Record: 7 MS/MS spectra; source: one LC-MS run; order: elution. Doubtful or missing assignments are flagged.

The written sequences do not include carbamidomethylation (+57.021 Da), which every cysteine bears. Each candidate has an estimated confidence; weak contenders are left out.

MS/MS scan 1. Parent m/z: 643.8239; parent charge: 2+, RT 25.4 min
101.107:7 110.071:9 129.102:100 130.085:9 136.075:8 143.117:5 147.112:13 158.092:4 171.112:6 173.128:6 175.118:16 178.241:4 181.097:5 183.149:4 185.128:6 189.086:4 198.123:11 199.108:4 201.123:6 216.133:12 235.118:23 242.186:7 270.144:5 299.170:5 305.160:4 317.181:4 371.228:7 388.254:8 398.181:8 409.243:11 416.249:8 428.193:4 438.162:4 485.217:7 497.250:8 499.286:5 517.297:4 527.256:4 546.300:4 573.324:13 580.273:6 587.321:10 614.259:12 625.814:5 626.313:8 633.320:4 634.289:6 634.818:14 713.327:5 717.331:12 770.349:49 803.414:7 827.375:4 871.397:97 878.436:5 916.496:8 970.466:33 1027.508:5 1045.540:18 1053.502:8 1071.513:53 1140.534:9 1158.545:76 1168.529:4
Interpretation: KSTVTGVEM[Dioxidation]FR (90%)
Calculated monoisotopic mass: 1285.6336 Da | Bonds covered: 9 of 10 | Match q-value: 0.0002
Annotated peaks:
175.118  y_1
485.217  y_3
614.259  y_4
713.327  y_5
770.349  y_6
871.397  y_7
970.466  y_8
1071.513  y_9
1158.545  y_10
216.133  b_2
317.181  b_3
416.249  b_4
517.297  b_5
158.092  y_1-NH3
305.160  y_2-NH3
1053.502  y_9-H2O
527.256  y_9-H2O²⁺
1140.534  y_10-H2O
198.123  b_2-H2O
199.108  b_2-NH3
299.170  b_3-H2O
499.286  b_5-H2O
101.107  a_1
388.254  a_4
634.818  precursor-H2O²⁺
173.128  int TV-CO
189.086  int ST
201.123  int TV

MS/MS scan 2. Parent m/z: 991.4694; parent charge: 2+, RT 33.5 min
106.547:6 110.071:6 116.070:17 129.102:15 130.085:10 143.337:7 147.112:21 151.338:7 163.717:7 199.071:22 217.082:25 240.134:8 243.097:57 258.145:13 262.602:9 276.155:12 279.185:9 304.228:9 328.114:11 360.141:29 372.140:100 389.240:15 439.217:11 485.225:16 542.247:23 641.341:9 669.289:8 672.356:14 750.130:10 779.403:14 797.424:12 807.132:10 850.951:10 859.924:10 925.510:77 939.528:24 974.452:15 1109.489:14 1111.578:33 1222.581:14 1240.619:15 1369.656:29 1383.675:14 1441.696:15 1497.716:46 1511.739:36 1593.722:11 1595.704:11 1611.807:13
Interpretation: [Delta:H(2)C(2)]-TDELGAEEGEPRPADIEK (90%)
Calculated monoisotopic mass: 1980.9276 Da | Bonds covered: 12 of 17 | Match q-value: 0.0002
Annotated peaks:
147.112  y_1
276.155  y_2
389.240  y_3
672.356  y_6
925.510  y_8
1111.578  y_10
1240.619  y_11
1369.656  y_12
1497.716  y_14
243.097  b_2
372.140  b_3
485.225  b_4
542.247  b_5
129.102  y_1-H2O
130.085  y_1-NH3
258.145  y_2-H2O

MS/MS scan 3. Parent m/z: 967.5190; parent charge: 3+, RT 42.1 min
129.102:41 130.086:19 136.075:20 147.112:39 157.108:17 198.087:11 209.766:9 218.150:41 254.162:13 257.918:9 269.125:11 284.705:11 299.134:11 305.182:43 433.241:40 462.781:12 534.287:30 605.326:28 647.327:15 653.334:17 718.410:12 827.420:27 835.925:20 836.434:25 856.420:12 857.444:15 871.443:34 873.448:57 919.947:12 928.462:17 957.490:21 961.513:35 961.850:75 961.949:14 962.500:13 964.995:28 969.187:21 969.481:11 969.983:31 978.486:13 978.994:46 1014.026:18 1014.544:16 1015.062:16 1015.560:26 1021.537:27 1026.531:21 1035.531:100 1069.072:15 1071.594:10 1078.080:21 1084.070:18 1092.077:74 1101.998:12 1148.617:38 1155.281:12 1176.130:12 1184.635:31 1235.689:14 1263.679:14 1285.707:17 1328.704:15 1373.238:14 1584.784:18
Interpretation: RP[Oxidation]FIVEDERGNVIEANTLIIATGASAK (60%)
Annotated peaks:
147.112  y_1
218.150  y_2
305.182  y_3
433.241  y_5
534.287  y_6
605.326  y_7
718.410  y_8
1014.544  y_20²⁺
873.448  b_7
835.925  b_14²⁺
871.443  b_15²⁺
928.462  b_16²⁺
978.994  b_17²⁺
1035.531  b_18²⁺
1092.077  b_19²⁺
1148.617  b_20²⁺
129.102  y_1-H2O
130.086  y_1-NH3
856.420  b_7-NH3
827.420  b_14-NH3²⁺
919.947  b_16-NH3²⁺
969.983  b_17-H2O²⁺
1026.531  b_18-H2O²⁺
961.513  precursor-H2O³⁺
961.850  precursor-NH3³⁺

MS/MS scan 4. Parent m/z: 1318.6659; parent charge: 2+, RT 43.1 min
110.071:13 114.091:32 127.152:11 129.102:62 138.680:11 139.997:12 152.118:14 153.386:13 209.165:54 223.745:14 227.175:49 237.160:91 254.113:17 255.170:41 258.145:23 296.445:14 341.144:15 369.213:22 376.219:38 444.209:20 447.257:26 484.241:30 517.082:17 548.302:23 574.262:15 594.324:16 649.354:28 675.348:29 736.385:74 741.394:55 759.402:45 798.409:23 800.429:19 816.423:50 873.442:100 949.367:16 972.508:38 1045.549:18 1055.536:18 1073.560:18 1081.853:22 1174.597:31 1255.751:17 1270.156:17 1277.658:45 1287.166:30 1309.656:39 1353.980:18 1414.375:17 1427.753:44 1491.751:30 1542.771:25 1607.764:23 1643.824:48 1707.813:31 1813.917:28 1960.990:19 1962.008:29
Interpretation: [Acetyl]-VLNDKFGITDGLM[Oxidation]TTVHSTTATQK (90%)
Calculated monoisotopic mass: 2635.3163 Da | Bonds covered: 16 of 23 | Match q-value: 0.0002
Annotated peaks:
376.219  y_3
447.257  y_4
548.302  y_5
649.354  y_6
736.385  y_7
873.442  y_8
972.508  y_9
1073.560  y_10
1174.597  y_11
1491.751  y_14
1707.813  y_16
255.170  b_2
369.213  b_3
484.241  b_4
759.402  b_6
816.423  b_7
129.102  y_1-H2O
258.145  y_2-NH3
1055.536  y_10-H2O
1427.753  y_14-CH4SO
1542.771  y_15-CH4SO
1643.824  y_16-CH4SO
1813.917  y_18-CH4SO
1960.990  y_19-CH4SO
237.160  b_2-H2O
594.324  b_5-H2O
741.394  b_6-H2O
798.409  b_7-H2O
114.091  a_1
227.175  a_2
1309.656  precursor-H2O²⁺
110.071  imm(H)
1962.008  y_19-CH4SO iso1

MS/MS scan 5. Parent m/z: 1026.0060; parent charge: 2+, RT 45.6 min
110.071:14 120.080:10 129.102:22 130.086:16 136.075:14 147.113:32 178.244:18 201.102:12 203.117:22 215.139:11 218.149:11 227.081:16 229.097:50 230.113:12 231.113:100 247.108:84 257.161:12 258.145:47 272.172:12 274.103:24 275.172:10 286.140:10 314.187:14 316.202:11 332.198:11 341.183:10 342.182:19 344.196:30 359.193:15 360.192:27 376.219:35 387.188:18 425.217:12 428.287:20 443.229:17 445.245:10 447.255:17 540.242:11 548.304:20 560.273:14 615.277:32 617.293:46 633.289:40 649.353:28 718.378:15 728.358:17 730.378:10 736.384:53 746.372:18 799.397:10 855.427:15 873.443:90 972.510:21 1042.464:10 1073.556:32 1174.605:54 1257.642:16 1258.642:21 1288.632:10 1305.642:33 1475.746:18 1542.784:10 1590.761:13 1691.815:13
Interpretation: [Acetyl]-FGITDGLMTTVHSTTATQK (80%)
Annotated peaks:
147.113  y_1
275.172  y_2
376.219  y_3
447.255  y_4
548.304  y_5
649.353  y_6
736.384  y_7
873.443  y_8
972.510  y_9
1073.556  y_10
1174.605  y_11
1305.642  y_12
1475.746  y_14
1691.815  y_16
247.108  b_2
360.192  b_3
633.289  b_6
746.372  b_7
129.102  y_1-H2O
130.086  y_1-NH3
257.161  y_2-H2O
258.145  y_2-NH3
359.193  y_3-NH3
718.378  y_7-H2O
855.427  y_8-H2O
1288.632  y_12-NH3
229.097  b_2-H2O
342.182  b_3-H2O
443.229  b_4-H2O
615.277  b_6-H2O
728.358  b_7-H2O
332.198  a_3
215.139  int IT
230.113  int TQ
274.103  int TDG
286.140  int DGL
387.188  int GITD
425.217  int TVHS
110.071  imm(H)
120.080  imm(F)

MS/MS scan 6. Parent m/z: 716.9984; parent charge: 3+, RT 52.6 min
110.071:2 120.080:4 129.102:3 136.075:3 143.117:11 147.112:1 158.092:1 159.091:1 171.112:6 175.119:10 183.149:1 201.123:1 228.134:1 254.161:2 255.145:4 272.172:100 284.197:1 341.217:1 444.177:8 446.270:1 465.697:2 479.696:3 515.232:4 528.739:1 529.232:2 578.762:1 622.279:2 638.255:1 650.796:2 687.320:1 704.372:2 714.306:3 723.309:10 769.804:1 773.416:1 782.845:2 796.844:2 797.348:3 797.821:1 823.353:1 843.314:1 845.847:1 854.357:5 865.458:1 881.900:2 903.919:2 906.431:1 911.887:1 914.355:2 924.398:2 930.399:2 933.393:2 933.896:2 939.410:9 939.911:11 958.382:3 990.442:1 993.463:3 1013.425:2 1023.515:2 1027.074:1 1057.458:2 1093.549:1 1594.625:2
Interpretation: GILGYTEDAVVSSDFLGDPR plus a potassium ion in place of a proton (+37.956 Da), site not determined (90%)
Annotated peaks:
175.119  y_1
272.172  y_2
704.372  y_6
906.431  y_8
993.463  y_9
823.353  y_15²⁺
933.393  y_17²⁺
171.112  b_2
284.197  b_3
341.217  b_4
958.382  b_9
1057.458  b_10
158.092  y_1-NH3
254.161  y_2-H2O
255.145  y_2-NH3
924.398  y_17-H2O²⁺
143.117  a_2
930.399  a_9
120.080  imm(F)
136.075  imm(Y)
933.896  y_17²⁺ iso1

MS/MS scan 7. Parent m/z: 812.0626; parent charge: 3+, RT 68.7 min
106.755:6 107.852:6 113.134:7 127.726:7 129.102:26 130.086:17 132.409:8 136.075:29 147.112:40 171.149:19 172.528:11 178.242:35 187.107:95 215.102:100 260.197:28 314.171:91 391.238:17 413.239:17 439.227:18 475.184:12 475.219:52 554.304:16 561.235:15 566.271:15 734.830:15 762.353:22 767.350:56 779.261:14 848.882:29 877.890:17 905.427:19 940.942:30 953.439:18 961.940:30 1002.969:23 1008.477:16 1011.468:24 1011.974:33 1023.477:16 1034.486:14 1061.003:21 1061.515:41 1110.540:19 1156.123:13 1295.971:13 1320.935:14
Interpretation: DVVVVGINDLCPVDYLAYMLK with a calcium ion in place of two protons (+37.947 Da); the site is not settled (40%)
Annotated peaks:
147.112  y_1
260.197  y_2
391.238  y_3
554.304  y_4
762.353  y_12²⁺
961.940  y_16²⁺
1011.468  y_17²⁺
1061.003  y_18²⁺
1110.540  y_19²⁺
215.102  b_2
314.171  b_3
413.239  b_4
129.102  y_1-H2O
130.086  y_1-NH3
1002.969  y_17-NH3²⁺
187.107  a_2
136.075  imm(Y)
1011.974  y_17²⁺ iso1

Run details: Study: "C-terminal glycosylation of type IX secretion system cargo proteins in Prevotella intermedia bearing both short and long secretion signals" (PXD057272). Material from Prevotella intermedia ATCC 25611 = DSM 20706 was analysed. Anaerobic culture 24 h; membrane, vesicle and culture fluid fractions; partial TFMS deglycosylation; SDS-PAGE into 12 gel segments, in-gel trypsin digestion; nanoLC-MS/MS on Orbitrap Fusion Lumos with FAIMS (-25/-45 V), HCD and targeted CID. Recorded for this sample: strain: ATCC 25611; medium: brain-heart infusion and tryptic soy broth with hemin, vitamin K and cysteine; time: 24 h growth. Proteins were cut into peptides with trypsin. Tandem mass spectra were obtained on Orbitrap Fusion Lumos.